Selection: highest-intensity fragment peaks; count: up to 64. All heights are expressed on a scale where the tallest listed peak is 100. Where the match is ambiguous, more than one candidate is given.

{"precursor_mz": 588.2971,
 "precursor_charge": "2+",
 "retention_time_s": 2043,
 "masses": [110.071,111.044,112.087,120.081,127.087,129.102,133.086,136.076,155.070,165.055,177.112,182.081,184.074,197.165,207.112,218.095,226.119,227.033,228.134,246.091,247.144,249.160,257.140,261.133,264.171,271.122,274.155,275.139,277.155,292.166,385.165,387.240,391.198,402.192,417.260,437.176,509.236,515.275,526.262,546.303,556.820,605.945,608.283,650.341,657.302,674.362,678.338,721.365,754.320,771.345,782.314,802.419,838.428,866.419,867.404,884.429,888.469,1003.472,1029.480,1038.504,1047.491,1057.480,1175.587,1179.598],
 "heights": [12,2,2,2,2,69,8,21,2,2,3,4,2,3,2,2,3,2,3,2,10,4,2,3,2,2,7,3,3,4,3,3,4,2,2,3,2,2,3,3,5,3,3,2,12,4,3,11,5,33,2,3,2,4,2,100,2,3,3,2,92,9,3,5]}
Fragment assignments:
y1 +Y 182.081
y4 +RST 526.262
y5 +M 657.302
y6 +N 771.345
y7 +L 884.429
y8 +Y 1047.491
b2 +KY 292.166
y4-17 509.236
y6-17 754.320
y7-18 866.419
y7-17 867.404
y8-18 1029.480
b2-18 274.155
b2-17 275.139
b3-18 387.240
a2 264.171
precursor 1175.587
internal NM-28 218.095
internal LN 228.134
internal NM 246.091
internal YL-28 249.160
internal YL 277.155
internal YLN 391.198
internal NMR 402.192
internal LNMR 515.275
immonium R-17 112.087
immonium Y 136.076
Rank 1: KYLNMRSTY (firm)
PTMs: none
Precursor mass error: -0.7 ppm
Matched intensity: 62%
Bond coverage: 6 of 8
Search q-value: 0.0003
Organism: Homo sapiens
Neutral mass: 1174.580 Da
Order not shown by the fragments: R6-T8

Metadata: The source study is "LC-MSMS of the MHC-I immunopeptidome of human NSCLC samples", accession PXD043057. The sample is from Homo sapiens. Experimental condition: material: lung tumor tissue; clinical group: non-small cell lung carcinoma; extract: MHC class I immunoprecipitation (W6/32), eluted peptides. A protease was not used on the sample before the peptides were measured. Spectra from orbitrap.